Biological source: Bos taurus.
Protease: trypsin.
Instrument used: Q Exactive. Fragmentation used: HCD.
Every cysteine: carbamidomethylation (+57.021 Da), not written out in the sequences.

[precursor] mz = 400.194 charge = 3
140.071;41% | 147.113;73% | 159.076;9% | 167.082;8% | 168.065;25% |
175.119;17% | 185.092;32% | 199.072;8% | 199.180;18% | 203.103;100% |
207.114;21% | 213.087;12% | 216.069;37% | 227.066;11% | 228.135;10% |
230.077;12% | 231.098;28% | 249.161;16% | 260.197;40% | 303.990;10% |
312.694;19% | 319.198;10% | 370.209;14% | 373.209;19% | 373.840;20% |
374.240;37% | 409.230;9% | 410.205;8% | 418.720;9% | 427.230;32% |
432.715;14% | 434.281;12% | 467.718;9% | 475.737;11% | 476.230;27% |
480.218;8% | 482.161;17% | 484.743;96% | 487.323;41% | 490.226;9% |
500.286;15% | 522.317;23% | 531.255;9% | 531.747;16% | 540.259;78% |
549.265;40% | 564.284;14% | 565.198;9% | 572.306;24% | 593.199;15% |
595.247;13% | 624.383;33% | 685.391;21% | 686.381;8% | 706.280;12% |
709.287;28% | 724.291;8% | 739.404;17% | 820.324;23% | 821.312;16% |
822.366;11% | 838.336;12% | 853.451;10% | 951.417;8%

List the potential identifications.
TEN[Deamidated]NDHINLK 98%

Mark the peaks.
147.113  y1
203.103  a2
213.087  b2-H2O
228.135  internal IN
230.077  internal N[Deamidated]N
231.098  b2
260.197  y2
312.694  y5²⁺
370.209  y6²⁺
374.240  y3
418.720  y7-NH3²⁺
427.230  y7²⁺
475.737  y8-H2O²⁺
476.230  y8-NH3²⁺
480.218  internal NDHI
482.161  internal N[Deamidated]NDH
484.743  y8²⁺
487.323  y4
540.259  y9-H2O²⁺
549.265  y9²⁺
624.383  y5
739.404  y6
853.451  y7

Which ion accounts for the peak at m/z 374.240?
The m/z 374.240 peak is y3, meaning the last 3 residues (NLK), charge 1+.

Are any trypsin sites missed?
None.